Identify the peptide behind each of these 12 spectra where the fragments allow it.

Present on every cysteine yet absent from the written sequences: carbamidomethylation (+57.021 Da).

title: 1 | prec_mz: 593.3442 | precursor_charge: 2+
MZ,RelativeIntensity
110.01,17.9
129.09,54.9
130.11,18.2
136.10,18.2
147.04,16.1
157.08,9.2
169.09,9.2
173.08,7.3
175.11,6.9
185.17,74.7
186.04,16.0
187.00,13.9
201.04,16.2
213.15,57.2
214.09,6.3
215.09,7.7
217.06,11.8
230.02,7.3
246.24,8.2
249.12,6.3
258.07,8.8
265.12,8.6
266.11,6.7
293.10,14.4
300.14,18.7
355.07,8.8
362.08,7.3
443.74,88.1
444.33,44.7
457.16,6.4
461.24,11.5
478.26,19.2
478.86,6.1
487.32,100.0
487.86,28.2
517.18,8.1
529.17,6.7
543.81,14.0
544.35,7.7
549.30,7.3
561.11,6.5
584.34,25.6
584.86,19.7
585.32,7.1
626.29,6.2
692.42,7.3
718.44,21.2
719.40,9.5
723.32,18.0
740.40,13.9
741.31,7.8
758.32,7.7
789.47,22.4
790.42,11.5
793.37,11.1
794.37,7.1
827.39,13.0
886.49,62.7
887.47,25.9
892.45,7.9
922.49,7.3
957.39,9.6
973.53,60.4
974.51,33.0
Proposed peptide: none found

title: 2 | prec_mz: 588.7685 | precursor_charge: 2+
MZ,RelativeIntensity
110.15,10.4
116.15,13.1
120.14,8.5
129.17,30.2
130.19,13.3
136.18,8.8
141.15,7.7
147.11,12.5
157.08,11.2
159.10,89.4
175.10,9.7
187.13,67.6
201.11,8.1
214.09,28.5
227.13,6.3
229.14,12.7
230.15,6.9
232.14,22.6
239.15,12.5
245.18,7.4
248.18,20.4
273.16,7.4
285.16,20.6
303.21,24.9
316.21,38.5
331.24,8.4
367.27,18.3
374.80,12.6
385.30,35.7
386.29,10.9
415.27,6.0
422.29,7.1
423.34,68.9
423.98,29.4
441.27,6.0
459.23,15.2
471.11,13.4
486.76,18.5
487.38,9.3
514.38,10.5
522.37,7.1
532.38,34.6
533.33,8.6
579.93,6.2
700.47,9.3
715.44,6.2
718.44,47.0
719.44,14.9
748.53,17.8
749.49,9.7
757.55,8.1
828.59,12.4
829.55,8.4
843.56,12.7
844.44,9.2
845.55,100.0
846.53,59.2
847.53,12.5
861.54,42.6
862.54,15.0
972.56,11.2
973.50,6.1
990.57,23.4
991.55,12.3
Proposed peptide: DAEE(me)WFHTK
Confidence in the match: high
Interpreted peaks: 110.15 [H immonium], 120.14 [F immonium], 129.17 [y1-H2O], 147.11 [y1], 187.13 [b2], 248.18 [y2], 316.21 [b3], 367.27 [y3-H2O], 385.30 [y3], 386.29 [y3 isotope], 422.29 [y6-H2O 2+], 441.27 [b4-H2O], 459.23 [b4], 514.38 [y4-H2O], 522.37 [y8-H2O 2+], 532.38 [y4], 533.33 [y4 isotope], 579.93 [precursor-H2O 2+], 700.47 [y5-H2O], 718.44 [y5], 719.44 [y5 isotope], 861.54 [y6], 862.54 [y6 isotope], 972.56 [y7-H2O], 990.57 [y7], 991.55 [y7 isotope]

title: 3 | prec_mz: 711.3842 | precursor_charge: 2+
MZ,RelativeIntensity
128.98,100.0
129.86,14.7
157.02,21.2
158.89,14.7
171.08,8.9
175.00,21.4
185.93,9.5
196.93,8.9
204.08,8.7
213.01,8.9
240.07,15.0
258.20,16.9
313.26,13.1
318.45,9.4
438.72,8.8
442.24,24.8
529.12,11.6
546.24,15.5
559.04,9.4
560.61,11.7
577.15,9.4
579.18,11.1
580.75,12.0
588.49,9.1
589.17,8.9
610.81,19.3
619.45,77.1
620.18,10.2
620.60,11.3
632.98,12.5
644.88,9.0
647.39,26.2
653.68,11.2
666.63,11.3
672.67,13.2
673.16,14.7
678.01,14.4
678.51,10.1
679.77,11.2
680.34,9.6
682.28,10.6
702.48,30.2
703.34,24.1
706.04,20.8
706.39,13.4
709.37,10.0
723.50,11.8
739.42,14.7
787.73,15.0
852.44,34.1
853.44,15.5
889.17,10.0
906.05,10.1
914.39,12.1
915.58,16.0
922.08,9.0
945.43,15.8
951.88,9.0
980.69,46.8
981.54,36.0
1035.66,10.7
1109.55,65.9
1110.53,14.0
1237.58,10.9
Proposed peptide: AIKEKE(me)YEIER
Confidence in the match: low
Not ruled out: AIKEKEYEIE(me)R - very low; AIKEKEYE(me)IER - very low
Interpreted peaks (best match): 157.02 [y1-H2O or a2], 175.00 [y1], 313.26 [b3], 442.24 [b4], 546.24 [y4], 619.45 [y9 2+], 702.48 [precursor-H2O 2+], 709.37 [y5], 852.44 [y6], 853.44 [y6 isotope], 980.69 [y7], 981.54 [y7 isotope], 1109.55 [y8], 1110.53 [y8 isotope], 1237.58 [y9]

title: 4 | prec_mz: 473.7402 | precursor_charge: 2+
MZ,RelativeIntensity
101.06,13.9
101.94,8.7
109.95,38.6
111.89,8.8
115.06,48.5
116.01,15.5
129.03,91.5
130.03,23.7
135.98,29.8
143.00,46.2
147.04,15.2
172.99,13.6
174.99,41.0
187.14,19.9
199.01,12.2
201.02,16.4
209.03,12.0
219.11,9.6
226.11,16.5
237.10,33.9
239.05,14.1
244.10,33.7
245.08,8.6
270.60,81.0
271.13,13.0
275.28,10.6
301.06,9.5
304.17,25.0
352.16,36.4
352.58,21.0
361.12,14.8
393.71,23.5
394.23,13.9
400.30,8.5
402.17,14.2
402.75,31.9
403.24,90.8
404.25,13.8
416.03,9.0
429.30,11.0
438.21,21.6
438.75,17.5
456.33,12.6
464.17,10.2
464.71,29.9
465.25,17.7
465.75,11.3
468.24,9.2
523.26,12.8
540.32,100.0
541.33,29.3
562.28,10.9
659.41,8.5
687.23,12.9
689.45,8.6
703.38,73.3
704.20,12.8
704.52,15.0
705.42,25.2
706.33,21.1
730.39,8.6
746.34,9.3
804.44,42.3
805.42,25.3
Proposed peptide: no reliable match

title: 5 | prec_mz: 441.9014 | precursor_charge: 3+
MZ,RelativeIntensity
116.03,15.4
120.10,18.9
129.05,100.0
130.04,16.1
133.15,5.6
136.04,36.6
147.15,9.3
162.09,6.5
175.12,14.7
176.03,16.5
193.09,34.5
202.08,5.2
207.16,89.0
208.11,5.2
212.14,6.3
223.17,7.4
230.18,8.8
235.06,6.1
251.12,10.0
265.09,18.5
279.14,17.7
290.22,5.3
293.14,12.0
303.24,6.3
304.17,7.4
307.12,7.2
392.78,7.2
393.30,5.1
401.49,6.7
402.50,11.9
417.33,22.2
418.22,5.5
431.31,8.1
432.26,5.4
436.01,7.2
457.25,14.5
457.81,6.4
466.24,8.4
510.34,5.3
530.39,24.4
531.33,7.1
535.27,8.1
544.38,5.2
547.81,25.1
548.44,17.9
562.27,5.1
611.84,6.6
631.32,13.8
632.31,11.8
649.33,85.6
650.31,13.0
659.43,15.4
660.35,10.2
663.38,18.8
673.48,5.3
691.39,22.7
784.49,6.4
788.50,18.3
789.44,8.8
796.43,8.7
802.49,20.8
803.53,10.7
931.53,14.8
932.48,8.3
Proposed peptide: TKYEE(me)EINKR
Confidence in the match: low
Not ruled out: TKYEEE(me)INKR - very low; TKYE(me)EEINKR - very low
Interpreted peaks (best match): 136.04 [Y immonium], 175.12 [y1], 212.14 [b2-H2O], 230.18 [b2], 303.24 [y2], 392.78 [y6-H2O 2+], 393.30 [b3], 417.33 [y3], 418.22 [y3 isotope], 457.25 [y7-H2O 2+], 466.24 [y7 2+], 530.39 [y4], 531.33 [y4 isotope], 547.81 [y8 2+], 611.84 [y9 2+], 659.43 [y5], 784.49 [y6-H2O], 802.49 [y6], 803.53 [y6 isotope], 931.53 [y7], 932.48 [y7 isotope]

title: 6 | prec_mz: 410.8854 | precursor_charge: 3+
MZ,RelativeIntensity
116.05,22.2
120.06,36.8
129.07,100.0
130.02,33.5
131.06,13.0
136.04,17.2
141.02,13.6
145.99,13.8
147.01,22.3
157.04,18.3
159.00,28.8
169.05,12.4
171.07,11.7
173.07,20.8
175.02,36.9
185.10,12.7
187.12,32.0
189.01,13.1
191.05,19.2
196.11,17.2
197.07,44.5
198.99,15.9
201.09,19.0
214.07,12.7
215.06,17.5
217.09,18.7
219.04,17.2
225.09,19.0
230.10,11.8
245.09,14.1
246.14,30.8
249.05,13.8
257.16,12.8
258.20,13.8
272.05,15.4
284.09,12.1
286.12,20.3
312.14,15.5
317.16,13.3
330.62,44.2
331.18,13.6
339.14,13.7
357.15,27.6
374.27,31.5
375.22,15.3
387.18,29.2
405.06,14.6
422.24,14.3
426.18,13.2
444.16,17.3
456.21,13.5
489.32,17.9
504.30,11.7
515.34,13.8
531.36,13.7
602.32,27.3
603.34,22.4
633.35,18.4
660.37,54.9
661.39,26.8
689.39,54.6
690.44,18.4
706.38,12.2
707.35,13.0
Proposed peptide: QLDTLGNDKGR(me)
Confidence in the match: moderate
Not ruled out: QLDTLGNDK(me)GR - very low
Interpreted peaks (best match): 246.14 [y2], 286.12 [b5 2+], 330.62 [y6 2+ or y9 3+], 339.14 [b3-H2O], 357.15 [b3], 374.27 [y3], 387.18 [y7 2+], 489.32 [y4], 660.37 [y6], 661.39 [y6 isotope]

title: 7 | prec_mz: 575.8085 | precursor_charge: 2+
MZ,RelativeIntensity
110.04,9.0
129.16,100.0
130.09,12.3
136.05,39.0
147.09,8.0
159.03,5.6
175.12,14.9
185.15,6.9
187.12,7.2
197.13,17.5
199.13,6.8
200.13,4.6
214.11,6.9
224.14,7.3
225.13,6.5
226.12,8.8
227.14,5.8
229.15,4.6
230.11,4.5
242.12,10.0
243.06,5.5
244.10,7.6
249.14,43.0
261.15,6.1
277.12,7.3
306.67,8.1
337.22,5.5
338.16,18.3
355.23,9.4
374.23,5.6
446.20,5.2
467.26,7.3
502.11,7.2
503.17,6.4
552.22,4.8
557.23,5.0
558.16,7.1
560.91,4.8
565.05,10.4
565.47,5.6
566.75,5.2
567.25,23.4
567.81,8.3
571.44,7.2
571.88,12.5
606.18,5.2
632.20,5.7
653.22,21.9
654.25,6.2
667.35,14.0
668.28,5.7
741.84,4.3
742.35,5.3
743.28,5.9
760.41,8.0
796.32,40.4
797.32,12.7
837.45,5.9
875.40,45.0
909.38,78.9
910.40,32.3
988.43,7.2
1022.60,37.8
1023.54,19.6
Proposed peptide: KLLE(me)GEEYR
Confidence in the match: low
Not ruled out: KLLEGE(me)EYR - very low; KLLEGEE(me)YR - very low
Interpreted peaks (best match): 136.05 [Y immonium], 175.12 [y1], 214.11 [a2], 224.14 [b2-H2O], 242.12 [b2], 337.22 [b3-H2O], 338.16 [y2], 355.23 [b3], 467.26 [y3], 566.75 [precursor-H2O 2+], 653.22 [y5], 654.25 [y5 isotope], 667.35 [b6-NH3], 668.28 [b6-NH3 isotope], 796.32 [y6], 797.32 [y6 isotope], 909.38 [y7], 910.40 [y7 isotope], 1022.60 [y8], 1023.54 [y8 isotope]

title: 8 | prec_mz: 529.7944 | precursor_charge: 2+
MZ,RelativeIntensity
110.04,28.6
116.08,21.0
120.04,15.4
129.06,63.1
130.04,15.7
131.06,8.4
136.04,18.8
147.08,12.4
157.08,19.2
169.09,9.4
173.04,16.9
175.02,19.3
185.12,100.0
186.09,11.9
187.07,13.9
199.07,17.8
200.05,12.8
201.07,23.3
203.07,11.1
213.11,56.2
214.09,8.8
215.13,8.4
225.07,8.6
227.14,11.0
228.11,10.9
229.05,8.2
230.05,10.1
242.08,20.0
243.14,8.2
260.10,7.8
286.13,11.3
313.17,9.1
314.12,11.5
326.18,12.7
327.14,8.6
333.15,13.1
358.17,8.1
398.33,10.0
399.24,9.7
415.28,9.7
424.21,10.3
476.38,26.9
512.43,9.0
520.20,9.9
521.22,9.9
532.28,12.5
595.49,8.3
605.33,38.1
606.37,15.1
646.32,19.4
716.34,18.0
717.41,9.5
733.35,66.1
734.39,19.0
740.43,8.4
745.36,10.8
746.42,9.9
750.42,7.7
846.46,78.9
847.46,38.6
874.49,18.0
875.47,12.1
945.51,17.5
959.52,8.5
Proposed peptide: VLLQEE(me)GTR
Confidence in the match: high
Interpreted peaks: 157.08 [y1-H2O], 175.02 [y1], 185.12 [a2], 213.11 [b2], 326.18 [b3], 333.15 [y3], 476.38 [y4], 605.33 [y5], 606.37 [y5 isotope], 716.34 [y6-NH3], 717.41 [y6-NH3 isotope], 733.35 [y6], 734.39 [y6 isotope], 846.46 [y7], 847.46 [y7 isotope], 959.52 [y8]

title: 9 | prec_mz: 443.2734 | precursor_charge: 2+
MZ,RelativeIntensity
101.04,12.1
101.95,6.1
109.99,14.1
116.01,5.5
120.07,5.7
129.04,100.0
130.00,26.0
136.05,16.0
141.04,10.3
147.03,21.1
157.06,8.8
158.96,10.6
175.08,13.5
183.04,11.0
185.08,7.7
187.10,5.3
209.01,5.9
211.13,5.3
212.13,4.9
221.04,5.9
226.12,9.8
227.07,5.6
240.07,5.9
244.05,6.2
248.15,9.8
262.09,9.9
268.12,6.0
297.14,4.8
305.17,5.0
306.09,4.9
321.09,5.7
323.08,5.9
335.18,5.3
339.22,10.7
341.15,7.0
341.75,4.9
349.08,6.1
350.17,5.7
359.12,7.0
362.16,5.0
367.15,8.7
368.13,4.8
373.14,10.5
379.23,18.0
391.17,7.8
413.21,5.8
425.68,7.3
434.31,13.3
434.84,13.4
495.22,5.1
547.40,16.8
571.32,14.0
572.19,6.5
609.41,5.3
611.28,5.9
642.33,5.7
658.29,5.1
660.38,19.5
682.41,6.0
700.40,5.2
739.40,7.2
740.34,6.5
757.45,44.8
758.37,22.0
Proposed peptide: KPLGVE(me)TK
Confidence in the match: moderate
Interpreted peaks: 101.04 [a1], 129.04 [y1-H2O], 147.03 [y1], 226.12 [b2], 248.15 [y2], 339.22 [b3], 373.14 [y3-H2O], 379.23 [b4-NH3 or y7 2+], 391.17 [y3], 434.31 [precursor-H2O 2+], 495.22 [b5], 547.40 [y5], 642.33 [y6-H2O], 660.38 [y6], 757.45 [y7], 758.37 [y7 isotope]

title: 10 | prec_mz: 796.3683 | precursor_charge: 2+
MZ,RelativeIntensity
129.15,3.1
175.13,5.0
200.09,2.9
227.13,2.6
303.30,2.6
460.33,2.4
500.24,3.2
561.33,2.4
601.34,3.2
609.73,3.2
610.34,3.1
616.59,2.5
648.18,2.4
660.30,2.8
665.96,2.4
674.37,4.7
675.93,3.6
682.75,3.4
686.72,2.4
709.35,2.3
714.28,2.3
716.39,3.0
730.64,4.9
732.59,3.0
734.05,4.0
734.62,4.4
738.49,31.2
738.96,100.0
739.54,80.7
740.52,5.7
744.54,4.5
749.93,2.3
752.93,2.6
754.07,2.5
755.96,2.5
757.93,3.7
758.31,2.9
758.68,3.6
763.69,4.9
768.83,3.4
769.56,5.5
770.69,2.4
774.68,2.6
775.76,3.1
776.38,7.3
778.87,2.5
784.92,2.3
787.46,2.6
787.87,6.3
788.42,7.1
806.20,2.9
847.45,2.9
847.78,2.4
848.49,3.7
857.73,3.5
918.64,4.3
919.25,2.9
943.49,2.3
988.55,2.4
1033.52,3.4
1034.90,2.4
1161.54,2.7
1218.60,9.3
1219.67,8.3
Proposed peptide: SSAQGQDAAQSEEKR
Confidence in the match: high
Interpreted peaks: 303.30 [y2], 561.33 [y4], 674.37 [b7], 752.93 [y14 2+], 758.31 [y6-H2O], 776.38 [y6], 847.45 [y7], 918.64 [y8], 1033.52 [y9], 1161.54 [y10], 1218.60 [y11], 1219.67 [y11 isotope]

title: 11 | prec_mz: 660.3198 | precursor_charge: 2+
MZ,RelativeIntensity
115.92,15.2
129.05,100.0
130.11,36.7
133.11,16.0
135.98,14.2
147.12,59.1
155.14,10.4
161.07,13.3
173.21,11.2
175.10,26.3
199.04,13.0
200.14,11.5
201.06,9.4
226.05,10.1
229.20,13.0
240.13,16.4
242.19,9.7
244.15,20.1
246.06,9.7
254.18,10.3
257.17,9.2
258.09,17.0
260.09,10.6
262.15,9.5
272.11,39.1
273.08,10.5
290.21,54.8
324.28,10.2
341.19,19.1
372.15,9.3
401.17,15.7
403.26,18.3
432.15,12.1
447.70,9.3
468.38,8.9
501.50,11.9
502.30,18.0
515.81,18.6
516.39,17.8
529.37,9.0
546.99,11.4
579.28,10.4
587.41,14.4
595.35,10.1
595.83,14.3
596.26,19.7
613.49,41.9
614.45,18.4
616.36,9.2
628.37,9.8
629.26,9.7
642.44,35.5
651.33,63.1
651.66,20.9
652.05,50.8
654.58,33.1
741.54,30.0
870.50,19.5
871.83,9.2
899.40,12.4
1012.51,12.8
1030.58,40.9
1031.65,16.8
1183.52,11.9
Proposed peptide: ECCEKPLLE(me)K
Confidence in the match: moderate
Interpreted peaks: 129.05 [y1-H2O], 147.12 [y1], 262.15 [a2], 272.11 [b2-H2O], 290.21 [y2], 403.26 [y3], 432.15 [b3-H2O], 515.81 [y8 2+ or b8 2+], 516.39 [y4], 579.28 [b4], 595.83 [y9 2+], 613.49 [y5], 614.45 [y5 isotope], 651.33 [precursor-H2O 2+], 741.54 [y6], 870.50 [y7], 899.40 [b7-H2O], 1012.51 [b8-H2O], 1030.58 [y8], 1031.65 [y8 isotope]

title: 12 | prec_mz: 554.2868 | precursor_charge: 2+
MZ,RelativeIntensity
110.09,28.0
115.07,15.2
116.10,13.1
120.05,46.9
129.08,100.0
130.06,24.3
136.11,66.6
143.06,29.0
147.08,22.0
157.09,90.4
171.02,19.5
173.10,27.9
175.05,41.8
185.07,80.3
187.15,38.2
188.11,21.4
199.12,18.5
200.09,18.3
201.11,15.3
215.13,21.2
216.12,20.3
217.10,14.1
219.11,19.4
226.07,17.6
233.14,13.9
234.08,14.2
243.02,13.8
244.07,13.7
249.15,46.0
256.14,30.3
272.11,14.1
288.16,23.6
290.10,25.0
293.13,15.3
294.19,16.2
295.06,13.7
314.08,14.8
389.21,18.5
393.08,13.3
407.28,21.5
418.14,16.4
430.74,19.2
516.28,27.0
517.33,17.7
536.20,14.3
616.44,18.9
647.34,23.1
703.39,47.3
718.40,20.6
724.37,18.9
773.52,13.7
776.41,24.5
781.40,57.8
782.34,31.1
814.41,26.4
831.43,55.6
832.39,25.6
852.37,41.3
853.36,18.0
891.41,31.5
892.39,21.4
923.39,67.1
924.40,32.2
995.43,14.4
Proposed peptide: ALAAGGYDVE(me)K
Confidence in the match: high
Interpreted peaks: 129.08 [y1-H2O], 136.11 [Y immonium], 147.08 [y1], 157.09 [a2], 185.07 [b2], 256.14 [b3], 272.11 [y2-H2O], 290.10 [y2], 389.21 [y3], 724.37 [y6], 781.40 [y7], 782.34 [y7 isotope], 852.37 [y8], 853.36 [y8 isotope], 923.39 [y9], 924.40 [y9 isotope]

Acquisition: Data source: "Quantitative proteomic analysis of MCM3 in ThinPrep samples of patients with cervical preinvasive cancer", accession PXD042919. Species of origin: Homo sapiens. Pilot clinical proteomics study testing whether proteins measured in residual ThinPrep cervical cytology samples (notably MCM3 and EVPL) can discriminate women with no lesion (NILM), ASC-US and low-grade lesion or worse (≥LSIL). These runs are the label-free DDA shotgun analyses of individual patient ThinPrep samples, measured in monthly batches on two Orbitrap instruments; targeted PRM was used for quantification. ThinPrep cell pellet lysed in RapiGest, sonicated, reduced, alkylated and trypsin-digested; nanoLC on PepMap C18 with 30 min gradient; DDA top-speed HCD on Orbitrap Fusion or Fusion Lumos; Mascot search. The digesting enzyme was trypsin. Fragments were measured at unit resolution, so match them within 0.5 m/z.